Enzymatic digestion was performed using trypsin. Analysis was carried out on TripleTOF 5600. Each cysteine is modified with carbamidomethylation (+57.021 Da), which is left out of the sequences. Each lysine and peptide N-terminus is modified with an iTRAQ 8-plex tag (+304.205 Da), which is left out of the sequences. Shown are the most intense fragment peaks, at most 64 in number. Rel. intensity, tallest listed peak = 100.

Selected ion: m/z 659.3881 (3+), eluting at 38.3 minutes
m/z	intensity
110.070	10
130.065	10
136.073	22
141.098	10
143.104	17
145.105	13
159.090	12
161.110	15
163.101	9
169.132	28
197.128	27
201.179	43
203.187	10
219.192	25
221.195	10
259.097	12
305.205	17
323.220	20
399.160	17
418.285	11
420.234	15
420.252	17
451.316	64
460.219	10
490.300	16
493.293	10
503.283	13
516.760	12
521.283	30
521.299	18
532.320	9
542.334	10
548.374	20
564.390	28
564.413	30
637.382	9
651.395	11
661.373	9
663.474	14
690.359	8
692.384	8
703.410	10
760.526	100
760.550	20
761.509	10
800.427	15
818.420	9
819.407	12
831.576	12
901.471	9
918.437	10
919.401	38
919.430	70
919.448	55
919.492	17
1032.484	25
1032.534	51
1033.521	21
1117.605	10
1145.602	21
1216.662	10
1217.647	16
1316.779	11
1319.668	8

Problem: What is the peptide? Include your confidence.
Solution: DTPADDLLAPVLK, 99%

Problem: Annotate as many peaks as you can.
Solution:
420.234: b1
451.316: y1
493.293: a2
503.283: b2-H2O
521.283: b2
564.413: y2
663.474: y3
760.526: y4
831.576: y5
919.430: b6
1032.534: b7
1117.605: a8
1145.602: b8

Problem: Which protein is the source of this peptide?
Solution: acetyl-CoA C-acyltransferase (PKT, A0A0R4UXQ1), residues 73 to 85.

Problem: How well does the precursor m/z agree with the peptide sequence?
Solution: Computed m/z 659.3890, giving -1.3 ppm error.

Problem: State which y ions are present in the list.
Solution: y1, y2, y3, y4 and y5.